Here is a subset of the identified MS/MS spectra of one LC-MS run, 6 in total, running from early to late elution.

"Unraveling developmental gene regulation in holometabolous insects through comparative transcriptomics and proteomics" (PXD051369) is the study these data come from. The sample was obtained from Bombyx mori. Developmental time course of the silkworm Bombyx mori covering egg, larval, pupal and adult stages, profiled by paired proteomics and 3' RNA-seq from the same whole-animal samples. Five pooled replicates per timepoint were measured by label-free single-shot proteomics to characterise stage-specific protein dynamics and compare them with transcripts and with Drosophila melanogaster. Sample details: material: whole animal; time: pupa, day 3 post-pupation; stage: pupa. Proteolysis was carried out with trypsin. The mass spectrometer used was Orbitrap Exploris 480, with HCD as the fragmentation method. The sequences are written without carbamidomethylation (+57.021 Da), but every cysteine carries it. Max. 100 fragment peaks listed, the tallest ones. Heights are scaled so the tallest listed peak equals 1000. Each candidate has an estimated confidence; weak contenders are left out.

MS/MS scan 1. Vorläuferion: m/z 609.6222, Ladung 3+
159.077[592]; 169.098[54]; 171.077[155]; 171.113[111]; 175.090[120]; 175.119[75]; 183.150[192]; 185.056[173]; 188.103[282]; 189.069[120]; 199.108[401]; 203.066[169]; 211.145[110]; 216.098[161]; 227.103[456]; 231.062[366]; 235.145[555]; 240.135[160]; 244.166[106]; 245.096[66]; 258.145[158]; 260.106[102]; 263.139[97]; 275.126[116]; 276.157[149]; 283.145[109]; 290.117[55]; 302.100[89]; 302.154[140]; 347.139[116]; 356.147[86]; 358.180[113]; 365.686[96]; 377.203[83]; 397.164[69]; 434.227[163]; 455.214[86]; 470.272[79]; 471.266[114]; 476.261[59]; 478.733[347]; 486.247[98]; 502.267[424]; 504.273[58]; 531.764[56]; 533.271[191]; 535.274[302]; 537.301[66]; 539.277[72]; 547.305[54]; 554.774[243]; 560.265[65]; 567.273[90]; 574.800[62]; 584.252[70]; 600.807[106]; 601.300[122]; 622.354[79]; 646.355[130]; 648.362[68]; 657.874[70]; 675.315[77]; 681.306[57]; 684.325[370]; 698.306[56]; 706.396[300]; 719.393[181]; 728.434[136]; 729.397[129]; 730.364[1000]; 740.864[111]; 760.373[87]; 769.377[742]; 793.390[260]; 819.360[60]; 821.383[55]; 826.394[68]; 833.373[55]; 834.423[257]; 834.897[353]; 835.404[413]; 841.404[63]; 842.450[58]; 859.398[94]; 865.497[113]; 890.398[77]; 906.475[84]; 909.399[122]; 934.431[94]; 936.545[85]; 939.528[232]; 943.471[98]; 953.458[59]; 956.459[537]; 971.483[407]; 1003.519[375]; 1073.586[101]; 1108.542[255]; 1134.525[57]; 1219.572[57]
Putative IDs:
  SAMGIMQHHDAITGTEK [near certain, 99%]
Molecular formula: C75H123N23O26S2
Mass error: -0.2 ppm
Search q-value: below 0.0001
Annotated peaks:
* 276.157 = y2+
* 377.203 = y3+
* 434.227 = y4+
* 535.274 = y5+
* 648.362 = y6+
* 719.393 = y7+
* 834.423 = y8+
* 971.483 = y9+
* 486.247 = y9++
* 1108.542 = y10+
* 554.774 = y10++
* 684.325 = y12++
* 740.864 = y13++
* 769.377 = y14++
* 834.897 = y15++
* 159.077 = b2+
* 290.117 = b3+
* 347.139 = b4+
* 258.145 = y2-H2O+
* 1219.572 = y11-NH3+
* 675.315 = y12-H2O++
* 760.373 = y14-H2O++
* 260.106 = internal AMG
* 302.154 = internal MGI
* 397.164 = internal MQH
* 835.404 = y15++ 13C

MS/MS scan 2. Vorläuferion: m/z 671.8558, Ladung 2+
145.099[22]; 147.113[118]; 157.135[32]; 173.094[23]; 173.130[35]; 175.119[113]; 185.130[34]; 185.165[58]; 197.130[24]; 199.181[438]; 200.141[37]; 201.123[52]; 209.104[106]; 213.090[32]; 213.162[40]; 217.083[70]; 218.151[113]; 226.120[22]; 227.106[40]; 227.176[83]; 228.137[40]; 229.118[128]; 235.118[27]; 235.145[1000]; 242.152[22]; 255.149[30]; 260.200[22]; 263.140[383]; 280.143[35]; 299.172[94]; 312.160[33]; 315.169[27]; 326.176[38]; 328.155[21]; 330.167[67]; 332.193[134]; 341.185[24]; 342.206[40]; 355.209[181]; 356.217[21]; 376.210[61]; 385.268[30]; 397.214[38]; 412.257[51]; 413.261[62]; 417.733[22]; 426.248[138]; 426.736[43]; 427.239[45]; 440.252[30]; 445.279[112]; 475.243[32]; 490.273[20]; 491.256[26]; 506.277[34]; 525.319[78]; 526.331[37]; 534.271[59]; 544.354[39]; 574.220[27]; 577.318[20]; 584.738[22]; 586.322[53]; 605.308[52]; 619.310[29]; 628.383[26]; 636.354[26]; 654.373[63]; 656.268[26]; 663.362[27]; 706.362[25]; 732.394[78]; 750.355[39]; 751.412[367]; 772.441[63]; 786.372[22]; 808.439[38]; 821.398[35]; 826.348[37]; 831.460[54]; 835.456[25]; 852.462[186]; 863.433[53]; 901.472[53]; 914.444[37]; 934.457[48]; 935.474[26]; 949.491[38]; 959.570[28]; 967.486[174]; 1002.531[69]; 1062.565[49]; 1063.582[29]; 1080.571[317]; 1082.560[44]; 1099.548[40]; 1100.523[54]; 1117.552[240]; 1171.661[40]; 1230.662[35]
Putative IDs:
  YVLDTPEVAHAK [near certain, 99%]
Molecular formula: C61H95N15O19
Mass error: +3.1 ppm
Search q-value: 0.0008
Protein match: Putative cuticle protein (BmorCPH30, C0H6I7)
Annotated peaks:
* 147.113 = y1+
* 218.151 = y2+
* 355.209 = y3+
* 426.248 = y4+
* 525.319 = y5+
* 751.412 = y7+
* 376.210 = y7++
* 852.462 = y8+
* 426.736 = y8++
* 967.486 = y9+
* 1080.571 = y10+
* 263.140 = b2+
* 491.256 = b4+
* 200.141 = y2-H2O+
* 201.123 = y2-NH3+
* 636.354 = y6-H2O+
* 417.733 = y8-H2O++
* 475.243 = y9-H2O++
* 1062.565 = y10-H2O+
* 235.145 = a2+
* 185.165 = internal VL-CO
* 209.104 = internal AH
* 213.162 = internal VL
* 217.083 = internal DT
* 227.106 = internal PE
* 229.118 = internal LD
* 280.143 = internal AHA
* 330.167 = internal LDT
* 534.271 = internal PEVAH
* 605.308 = internal PEVAHA
* 427.239 = y8++ 13C

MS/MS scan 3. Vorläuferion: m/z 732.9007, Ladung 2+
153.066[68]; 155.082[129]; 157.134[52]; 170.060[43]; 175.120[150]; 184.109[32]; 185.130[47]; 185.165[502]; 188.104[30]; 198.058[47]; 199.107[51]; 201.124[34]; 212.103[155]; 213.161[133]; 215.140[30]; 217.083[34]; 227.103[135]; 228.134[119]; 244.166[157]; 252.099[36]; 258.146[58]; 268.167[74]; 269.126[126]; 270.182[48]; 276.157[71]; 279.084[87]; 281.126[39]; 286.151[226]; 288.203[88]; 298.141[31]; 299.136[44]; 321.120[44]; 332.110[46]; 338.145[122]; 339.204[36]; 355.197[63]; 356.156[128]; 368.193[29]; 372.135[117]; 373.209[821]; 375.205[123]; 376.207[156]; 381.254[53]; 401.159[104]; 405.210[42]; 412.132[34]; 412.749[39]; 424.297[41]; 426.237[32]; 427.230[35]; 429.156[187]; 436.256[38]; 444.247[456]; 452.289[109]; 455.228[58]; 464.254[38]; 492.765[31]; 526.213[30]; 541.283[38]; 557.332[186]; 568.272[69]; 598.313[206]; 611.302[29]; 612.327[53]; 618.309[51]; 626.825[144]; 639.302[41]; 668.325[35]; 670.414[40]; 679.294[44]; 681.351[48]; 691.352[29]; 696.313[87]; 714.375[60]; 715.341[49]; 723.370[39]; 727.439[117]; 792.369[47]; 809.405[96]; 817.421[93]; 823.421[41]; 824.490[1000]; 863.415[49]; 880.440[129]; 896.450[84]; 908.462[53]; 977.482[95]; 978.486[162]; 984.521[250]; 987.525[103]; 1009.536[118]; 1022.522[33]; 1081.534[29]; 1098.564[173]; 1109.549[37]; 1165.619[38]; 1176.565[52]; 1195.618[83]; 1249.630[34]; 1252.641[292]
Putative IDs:
  LVGPNCPGIIAPEK [near certain, 99%]
Molecular formula: C65H109N17O19S
Mass error: +4.2 ppm
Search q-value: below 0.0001
Protein match: Succinate--CoA ligase [ADP/GDP-forming] subunit alpha, mitochondrial (101739881, A0A8R2HNR7)
Annotated peaks:
* 276.157 = y2+
* 373.209 = y3+
* 444.247 = y4+
* 557.332 = y5+
* 670.414 = y6+
* 727.439 = y7+
* 824.490 = y8+
* 412.749 = y8++
* 984.521 = y9+
* 492.765 = y9++
* 1098.564 = y10+
* 1195.618 = y11+
* 598.313 = y11++
* 1252.641 = y12+
* 626.825 = y12++
* 213.161 = b2+
* 270.182 = b3+
* 908.462 = b9+
* 258.146 = y2-H2O+
* 355.197 = y3-H2O+
* 426.237 = y4-H2O+
* 1081.534 = y10-NH3+
* 618.309 = y12-NH3++
* 464.254 = b5-NH3+
* 185.165 = a2+
* 155.082 = internal GP
* 157.134 = internal IA-CO
* 184.109 = internal PN-CO
* 185.130 = internal IA
* 199.107 = internal PE-CO
* 212.103 = internal PN
* 227.103 = internal PE
* 268.167 = internal PGI
* 269.126 = internal GPN
* 298.141 = internal APE
* 368.193 = internal VGPN
* 372.135 = internal PNC
* 381.254 = internal PGII
* 429.156 = internal GPNC
* 452.289 = internal PGIIA
* 526.213 = internal PNCPG

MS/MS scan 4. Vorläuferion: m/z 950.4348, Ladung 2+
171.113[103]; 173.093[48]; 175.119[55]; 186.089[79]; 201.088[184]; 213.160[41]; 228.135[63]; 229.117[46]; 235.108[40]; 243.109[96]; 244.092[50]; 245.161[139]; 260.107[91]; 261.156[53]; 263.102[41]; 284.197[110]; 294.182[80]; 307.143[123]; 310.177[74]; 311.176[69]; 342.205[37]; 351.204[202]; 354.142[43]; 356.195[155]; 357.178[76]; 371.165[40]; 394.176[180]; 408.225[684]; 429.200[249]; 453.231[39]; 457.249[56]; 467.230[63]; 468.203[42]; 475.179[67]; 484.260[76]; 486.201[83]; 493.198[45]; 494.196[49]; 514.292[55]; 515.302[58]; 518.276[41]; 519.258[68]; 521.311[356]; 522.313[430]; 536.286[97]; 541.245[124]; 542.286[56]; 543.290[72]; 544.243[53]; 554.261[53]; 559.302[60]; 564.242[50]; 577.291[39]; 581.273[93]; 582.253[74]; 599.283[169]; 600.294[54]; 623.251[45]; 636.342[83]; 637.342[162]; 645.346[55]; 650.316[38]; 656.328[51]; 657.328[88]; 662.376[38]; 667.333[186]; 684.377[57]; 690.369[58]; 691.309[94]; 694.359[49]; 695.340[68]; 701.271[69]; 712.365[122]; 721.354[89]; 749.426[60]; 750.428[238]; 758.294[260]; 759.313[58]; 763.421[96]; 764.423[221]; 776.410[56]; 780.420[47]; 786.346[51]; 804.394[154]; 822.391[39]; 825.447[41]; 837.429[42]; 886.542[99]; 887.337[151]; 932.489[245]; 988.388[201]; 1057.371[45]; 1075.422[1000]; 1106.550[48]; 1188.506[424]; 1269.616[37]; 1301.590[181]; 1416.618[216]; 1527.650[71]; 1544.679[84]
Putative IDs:
  LGGQQDLISTEGCFSCK [near certain, 99%]
Molecular formula: C78H126N22O29S2
Mass error: +2.5 ppm
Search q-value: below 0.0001
Annotated peaks:
* 307.143 = y2+
* 394.176 = y3+
* 541.245 = y4+
* 701.271 = y5+
* 758.294 = y6+
* 887.337 = y7+
* 988.388 = y8+
* 1075.422 = y9+
* 1188.506 = y10+
* 1301.590 = y11+
* 1416.618 = y12+
* 1544.679 = y13+
* 171.113 = b2+
* 228.135 = b3+
* 356.195 = b4+
* 599.283 = b6+
* 712.365 = b7+
* 825.447 = b8+
* 1527.650 = y13-NH3+
* 467.230 = b5-NH3+
* 581.273 = b6-H2O+
* 582.253 = b6-NH3+
* 694.359 = b7-H2O+
* 695.340 = b7-NH3+
* 243.109 = internal GGQ
* 342.205 = internal DLI
* 357.178 = internal QDL

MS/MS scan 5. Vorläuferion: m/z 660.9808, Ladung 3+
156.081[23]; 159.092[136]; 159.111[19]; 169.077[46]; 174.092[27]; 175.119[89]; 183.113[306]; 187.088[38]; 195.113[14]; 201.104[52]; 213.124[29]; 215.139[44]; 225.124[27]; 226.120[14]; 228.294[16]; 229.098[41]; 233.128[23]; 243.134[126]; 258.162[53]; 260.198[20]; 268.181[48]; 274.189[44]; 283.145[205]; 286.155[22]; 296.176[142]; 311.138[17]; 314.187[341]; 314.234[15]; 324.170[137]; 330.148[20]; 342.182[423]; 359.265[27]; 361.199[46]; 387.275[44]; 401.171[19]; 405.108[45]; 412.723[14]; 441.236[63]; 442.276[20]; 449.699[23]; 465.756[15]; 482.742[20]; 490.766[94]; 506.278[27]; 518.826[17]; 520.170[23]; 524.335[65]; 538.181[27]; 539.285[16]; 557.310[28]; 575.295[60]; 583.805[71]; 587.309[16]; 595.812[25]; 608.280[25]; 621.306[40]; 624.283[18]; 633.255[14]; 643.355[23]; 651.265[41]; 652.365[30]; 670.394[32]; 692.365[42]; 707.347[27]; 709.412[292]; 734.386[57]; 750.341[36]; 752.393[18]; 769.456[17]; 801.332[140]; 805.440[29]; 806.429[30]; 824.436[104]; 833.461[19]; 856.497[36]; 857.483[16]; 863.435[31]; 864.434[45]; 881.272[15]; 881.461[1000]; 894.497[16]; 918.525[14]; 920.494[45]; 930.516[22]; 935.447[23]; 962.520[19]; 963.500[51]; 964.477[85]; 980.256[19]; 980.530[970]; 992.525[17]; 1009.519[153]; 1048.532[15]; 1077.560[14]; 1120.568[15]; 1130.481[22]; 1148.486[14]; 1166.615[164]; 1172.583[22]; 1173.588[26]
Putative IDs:
  RPASNCDPYSVIDALM(+15.99)R [very likely, 90%]
Molecular formula: C82H133N25O28S2
Mass error: +0.6 ppm
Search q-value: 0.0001
Annotated peaks:
* 175.119 = y1+
* 506.278 = y4+
* 621.306 = y5+
* 734.386 = y6+
* 833.461 = y7+
* 920.494 = y8+
* 801.332 = b7+
* 401.171 = b7++
* 449.699 = b8++
* 1148.486 = b10+
* 624.283 = b11++
* 557.310 = y5-CH4SO+
* 670.394 = y6-CH4SO+
* 769.456 = y7-CH4SO+
* 856.497 = y8-CH4SO+
* 1130.481 = b10-H2O+

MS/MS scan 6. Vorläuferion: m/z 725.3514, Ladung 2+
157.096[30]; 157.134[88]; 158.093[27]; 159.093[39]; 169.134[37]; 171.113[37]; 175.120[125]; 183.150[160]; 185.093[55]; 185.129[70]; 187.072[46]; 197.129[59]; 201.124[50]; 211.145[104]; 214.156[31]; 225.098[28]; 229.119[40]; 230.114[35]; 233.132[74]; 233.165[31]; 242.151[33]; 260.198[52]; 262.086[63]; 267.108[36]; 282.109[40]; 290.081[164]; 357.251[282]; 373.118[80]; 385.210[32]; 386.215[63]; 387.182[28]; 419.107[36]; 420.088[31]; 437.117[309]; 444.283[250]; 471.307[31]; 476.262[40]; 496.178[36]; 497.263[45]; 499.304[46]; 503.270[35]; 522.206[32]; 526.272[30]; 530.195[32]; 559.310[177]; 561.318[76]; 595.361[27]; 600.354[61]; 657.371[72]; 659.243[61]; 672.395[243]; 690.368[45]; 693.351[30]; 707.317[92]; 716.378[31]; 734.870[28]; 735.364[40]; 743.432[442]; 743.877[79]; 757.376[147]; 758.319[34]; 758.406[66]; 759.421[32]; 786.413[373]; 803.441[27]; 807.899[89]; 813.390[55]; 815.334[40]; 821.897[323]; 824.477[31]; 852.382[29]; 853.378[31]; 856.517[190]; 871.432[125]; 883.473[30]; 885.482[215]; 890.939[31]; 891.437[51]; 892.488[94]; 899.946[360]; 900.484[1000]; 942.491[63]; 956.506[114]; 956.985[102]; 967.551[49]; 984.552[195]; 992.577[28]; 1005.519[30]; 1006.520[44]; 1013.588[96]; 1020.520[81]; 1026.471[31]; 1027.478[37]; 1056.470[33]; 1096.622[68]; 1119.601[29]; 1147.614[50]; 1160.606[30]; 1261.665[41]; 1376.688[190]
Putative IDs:
  CEM(+15.99)IPIEWVTR [near certain, 99%]
Molecular formula: C63H100N16O19S2
Mass error: +6.2 ppm
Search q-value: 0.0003
Annotated peaks:
* 175.120 = y1+
* 561.318 = y4+
* 690.368 = y5+
* 803.441 = y6+
* 900.484 = y7+
* 1013.588 = y8+
* 1160.606 = y9+
* 290.081 = b2+
* 437.117 = b3+
* 158.093 = y1-NH3+
* 786.413 = y6-NH3+
* 883.473 = y7-NH3+
* 1096.622 = y9-CH4SO+
* 373.118 = b3-CH4SO+
* 419.107 = b3-H2O+
* 262.086 = a2+
* 693.351 = precursor-CH4SO++
* 526.272 = internal PIEW
* 159.093 = immonium W
Likely interfering peptide: RTQLTGEVVYNDHEVGLQIALDSPIK (4+, m/z 724.64): y2+ 260.198, y3+ 357.251, b3+ 386.215, y4+ 444.283, b4+ 499.304, y5+ 559.310, b6+ 657.371, y6+ 672.395, y7+ 743.432, y8+ 856.517, b8+ 885.482, b9+ 984.552, b10+ 1147.614, b11+ 1261.665, b12+ 1376.688